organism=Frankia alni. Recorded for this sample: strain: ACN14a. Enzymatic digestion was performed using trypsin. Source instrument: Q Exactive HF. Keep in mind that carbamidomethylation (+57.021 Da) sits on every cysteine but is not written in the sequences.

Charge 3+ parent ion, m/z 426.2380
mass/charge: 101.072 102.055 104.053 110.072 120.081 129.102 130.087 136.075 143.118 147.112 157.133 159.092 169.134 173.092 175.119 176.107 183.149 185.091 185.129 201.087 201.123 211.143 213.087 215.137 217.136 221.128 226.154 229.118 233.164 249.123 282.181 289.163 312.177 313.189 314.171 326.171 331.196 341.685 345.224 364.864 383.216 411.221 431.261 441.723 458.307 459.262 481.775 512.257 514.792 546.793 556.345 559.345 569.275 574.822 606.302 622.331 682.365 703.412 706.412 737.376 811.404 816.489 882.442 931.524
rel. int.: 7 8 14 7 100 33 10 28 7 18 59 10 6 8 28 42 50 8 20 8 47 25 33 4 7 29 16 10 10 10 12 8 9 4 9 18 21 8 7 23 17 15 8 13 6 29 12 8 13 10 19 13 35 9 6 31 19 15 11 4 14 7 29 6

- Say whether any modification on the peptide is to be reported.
  No, there is none to report.

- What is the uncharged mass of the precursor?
  Multiplying (m/z − 1.00728) by 3 gives a neutral mass of 1275.692 Da.

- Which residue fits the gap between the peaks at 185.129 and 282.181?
  They sit 97.052 apart, and that matches proline (P) (residue mass 97.053).

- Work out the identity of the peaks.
  immonium E (102.055); immonium H (110.072); a2 (157.133); y1 (175.119); b2 (185.129); b3 (282.181); y2 (312.177); int(LAE) (314.171); y6(2+) (341.685); y10(3+) (364.864); y3 (383.216); int(PLAE) (411.221); y8(2+) (441.723); y4 (512.257); y10(2+) (546.793); y5 (569.275); y6 (682.365); y7 (811.404); y8 (882.442)

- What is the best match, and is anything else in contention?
  * ALPLAELGEAHR	confident